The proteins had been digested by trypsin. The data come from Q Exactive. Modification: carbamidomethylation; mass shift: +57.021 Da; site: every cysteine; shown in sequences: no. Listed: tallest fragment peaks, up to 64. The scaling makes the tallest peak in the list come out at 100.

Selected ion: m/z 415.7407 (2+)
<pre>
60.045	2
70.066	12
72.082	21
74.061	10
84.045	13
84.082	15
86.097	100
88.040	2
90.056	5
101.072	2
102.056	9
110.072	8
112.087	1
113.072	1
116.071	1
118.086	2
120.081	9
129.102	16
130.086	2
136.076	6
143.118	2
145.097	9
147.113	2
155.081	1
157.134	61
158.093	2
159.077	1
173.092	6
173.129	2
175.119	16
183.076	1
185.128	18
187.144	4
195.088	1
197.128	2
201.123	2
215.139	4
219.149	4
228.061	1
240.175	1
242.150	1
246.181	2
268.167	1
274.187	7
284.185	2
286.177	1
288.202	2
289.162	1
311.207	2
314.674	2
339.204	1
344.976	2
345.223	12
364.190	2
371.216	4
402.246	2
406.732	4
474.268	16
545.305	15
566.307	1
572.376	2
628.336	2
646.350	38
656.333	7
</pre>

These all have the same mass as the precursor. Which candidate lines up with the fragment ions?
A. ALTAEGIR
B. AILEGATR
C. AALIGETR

Select A (ALTAEGIR).

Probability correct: 0.99
Labelled peaks:
74.06,imm(T)
84.05,imm(E-18)
86.10,imm(L/I)
102.06,imm(E)
112.09,imm(R-17)
145.10,int(TA-28)
155.08,int(TA-18)
157.13,a2
158.09,y1-17
173.09,int(TA)
175.12,y1
185.13,b2
187.14,int(LT-28)
197.13,int(LT-18)
215.14,int(LT)
268.17,b3-18
286.18,b3
288.20,y2
314.67,y6-18^2
339.20,b4-18
345.22,y3
371.22,y7-18^2
406.73,precursor-18^2
474.27,y4
545.31,y5
628.34,y6-18
646.35,y6